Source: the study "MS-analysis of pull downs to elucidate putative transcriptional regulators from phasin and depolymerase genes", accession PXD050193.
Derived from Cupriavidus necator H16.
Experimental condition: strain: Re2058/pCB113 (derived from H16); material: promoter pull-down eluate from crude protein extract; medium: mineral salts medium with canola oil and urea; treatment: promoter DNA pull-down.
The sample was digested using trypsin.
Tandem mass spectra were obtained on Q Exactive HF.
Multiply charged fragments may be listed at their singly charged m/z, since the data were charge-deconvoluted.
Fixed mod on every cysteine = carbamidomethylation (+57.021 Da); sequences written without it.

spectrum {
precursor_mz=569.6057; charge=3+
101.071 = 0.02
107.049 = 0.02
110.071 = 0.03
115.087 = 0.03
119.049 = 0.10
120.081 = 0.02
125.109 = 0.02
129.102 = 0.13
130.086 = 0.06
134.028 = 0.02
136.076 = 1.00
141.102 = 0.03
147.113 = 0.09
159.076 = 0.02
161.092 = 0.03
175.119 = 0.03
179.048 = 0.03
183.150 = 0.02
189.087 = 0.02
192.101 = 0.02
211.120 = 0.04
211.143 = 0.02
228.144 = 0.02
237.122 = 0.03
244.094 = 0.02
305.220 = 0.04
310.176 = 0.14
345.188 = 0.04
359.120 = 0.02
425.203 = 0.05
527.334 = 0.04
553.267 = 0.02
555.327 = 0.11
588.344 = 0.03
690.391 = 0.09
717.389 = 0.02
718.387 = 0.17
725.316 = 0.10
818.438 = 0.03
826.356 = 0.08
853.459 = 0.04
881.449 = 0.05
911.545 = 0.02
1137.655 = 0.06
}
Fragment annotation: 147.113 y1 +K, 310.176 y2 +Y, 425.203 y3 +D, 553.267 y4 +Q, 725.316 y6 +GD, 826.356 y7 +T, 189.087 b2 +TS, 345.188 b3 +R, 555.327 b5 +PL, 718.387 b6 +Y, 881.449 b7 +Y, 129.102 y1-18, 130.086 y1-17, 161.092 a2, 527.334 a5, 690.391 a6, 853.459 a7, 159.076 internal TG, 183.150 internal PL-28, 211.143 internal PL, 244.094 internal DQ, 359.120 internal DQD, 101.071 Q immonium, 136.076 Y immonium
Top hit: TSRPLYYTGDQDYK
Estimated probability: 99%
Mods: none; Calculated monoisotopic mass: 1705.7948 Da; Precursor mass error: +0.3 ppm; Neutral mass: 1705.795 Da; Residues whose order the peaks leave open: T1-S2, P4-L5, G9-D10